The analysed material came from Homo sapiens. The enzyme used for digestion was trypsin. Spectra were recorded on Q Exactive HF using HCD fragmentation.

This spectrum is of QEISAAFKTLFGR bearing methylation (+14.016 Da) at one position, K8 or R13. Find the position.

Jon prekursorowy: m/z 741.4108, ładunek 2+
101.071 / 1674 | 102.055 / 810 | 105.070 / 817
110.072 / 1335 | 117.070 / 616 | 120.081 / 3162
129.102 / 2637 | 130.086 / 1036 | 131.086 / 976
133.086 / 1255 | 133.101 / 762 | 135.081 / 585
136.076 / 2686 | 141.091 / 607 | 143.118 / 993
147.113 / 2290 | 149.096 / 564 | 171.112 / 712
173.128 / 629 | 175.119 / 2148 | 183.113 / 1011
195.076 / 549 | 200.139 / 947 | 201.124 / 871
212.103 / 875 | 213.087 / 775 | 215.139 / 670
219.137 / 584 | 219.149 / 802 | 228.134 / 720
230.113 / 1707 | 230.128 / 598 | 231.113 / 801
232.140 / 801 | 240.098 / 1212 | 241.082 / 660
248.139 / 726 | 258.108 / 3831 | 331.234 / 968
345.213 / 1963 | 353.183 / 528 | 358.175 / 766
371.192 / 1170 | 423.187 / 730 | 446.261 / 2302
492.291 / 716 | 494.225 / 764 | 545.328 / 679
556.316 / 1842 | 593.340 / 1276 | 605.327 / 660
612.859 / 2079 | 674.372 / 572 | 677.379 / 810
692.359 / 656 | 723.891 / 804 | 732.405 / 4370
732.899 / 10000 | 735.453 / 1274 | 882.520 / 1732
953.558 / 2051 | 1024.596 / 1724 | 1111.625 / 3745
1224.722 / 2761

The site is K8, and the peptide is written QEISAAFK(+14.02)TLFGR. For y1+ at 175.119, y2+ at 232.140 and y5+ at 593.340, K8 gives a match and placement on R13 gives none.

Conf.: probable
Fragment assignments: prec-NH3++ 732.90; prec-H2O++ 732.41; b2+ 258.11; y10+ 1111.63; imm(F) 120.08; y1+ 175.12; y11++ 612.86; y8+ 953.56; y10++ 556.32; y7+ 882.52; y9+ 1024.60; a2+ 230.11; a1+ 101.07; y5+ 593.34; y6+ 735.45; b2-H2O+ 240.10; b3+ 371.19; int(IS-H2O) 183.11; int(IS) 201.12; imm(E) 102.06; y12++ 677.38; y2+ 232.14; y4+ 492.29; int(TL) 215.14; b2-NH3+ 241.08; int(IS-CO) 173.13; b3-H2O+ 353.18